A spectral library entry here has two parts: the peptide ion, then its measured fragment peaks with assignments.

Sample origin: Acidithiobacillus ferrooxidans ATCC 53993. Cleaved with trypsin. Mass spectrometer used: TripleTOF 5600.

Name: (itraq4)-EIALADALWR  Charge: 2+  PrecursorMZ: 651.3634
101.075 8
120.084 10
136.076 15
145.109 15 tag ion
175.121 16 y1+
240.102 11
246.160 11 a1+
258.198 9
274.148 16 b1+
286.151 9
291.215 10
329.232 15
344.169 9 y2-NH3+
397.193 8
400.302 10
416.256 9
425.191 9
428.294 22
458.276 11 b3+
502.283 8
543.323 100
545.310 21 y4+
563.328 17
614.375 10
642.393 48 b5+
686.395 7
713.424 43
726.386 8
731.386 11 y6+
757.409 10 b6+
783.417 9
784.462 12
840.423 46
844.455 8 y7+
911.470 36
915.494 10 y8+
1022.495 8
1028.560 12 y9+
1039.536 21
1157.609 18
Probability: 0.99

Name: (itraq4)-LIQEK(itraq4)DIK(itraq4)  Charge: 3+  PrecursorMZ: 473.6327
101.084 11
145.113 59
199.184 11
228.184 17
230.202 36 a1+
258.197 31 b1+
291.218 79 y1+
301.197 18
371.274 12 b2+
388.240 18
402.252 12
404.299 100 y2+
485.272 10
499.321 21
501.299 16
513.287 11
517.278 23
519.337 25
628.328 42
645.349 22
647.418 31
756.483 16
758.424 39
776.461 19
791.514 23
791.531 17 y4+
871.501 50
887.489 33
904.518 29
920.579 14 y5+
984.605 11
1015.589 14 b6+
1017.618 33
1030.623 11 y6-H2O+
1031.605 29 y6-NH3+
1048.598 12
1048.603 22 y6+
1130.674 43
1161.702 42 y7+
1274.774 65
Probability: 0.99